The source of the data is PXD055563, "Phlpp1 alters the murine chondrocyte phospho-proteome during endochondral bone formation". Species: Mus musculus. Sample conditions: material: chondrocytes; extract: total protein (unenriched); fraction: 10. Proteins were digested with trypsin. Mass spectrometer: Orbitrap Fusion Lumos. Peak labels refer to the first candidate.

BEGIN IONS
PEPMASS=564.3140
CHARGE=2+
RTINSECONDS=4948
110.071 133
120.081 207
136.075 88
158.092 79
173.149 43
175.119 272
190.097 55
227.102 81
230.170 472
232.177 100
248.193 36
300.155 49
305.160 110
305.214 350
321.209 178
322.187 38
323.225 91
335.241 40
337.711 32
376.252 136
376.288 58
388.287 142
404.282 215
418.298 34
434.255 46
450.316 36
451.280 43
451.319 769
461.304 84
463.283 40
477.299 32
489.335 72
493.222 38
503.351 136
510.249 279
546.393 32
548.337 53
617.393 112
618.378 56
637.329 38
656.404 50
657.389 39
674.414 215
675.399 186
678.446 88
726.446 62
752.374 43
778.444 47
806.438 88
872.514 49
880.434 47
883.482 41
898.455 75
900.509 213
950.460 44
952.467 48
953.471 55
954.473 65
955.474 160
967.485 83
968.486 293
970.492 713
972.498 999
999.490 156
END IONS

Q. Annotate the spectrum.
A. y1+ +R 175.119 | y2+ +F 322.187 | y4+ +GM 510.249 | y6+ +LE 752.374 | b1+ +[+304.2071]-A 376.252 | b2+ +L 489.335 | b3+ +E 618.378 | b4+ +G 675.399 | b5+ +M 806.438 | y1-NH3+ 158.092 | y2-NH3+ 305.160 | y4-NH3+ 493.222 | b4-H2O+ 657.389 | a5+ 778.444 | imm(F) 120.081 | tag ion 305.214

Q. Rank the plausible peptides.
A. [+304.2071]-ALEGMFR (prob. 0.99)

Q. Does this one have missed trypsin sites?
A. None present.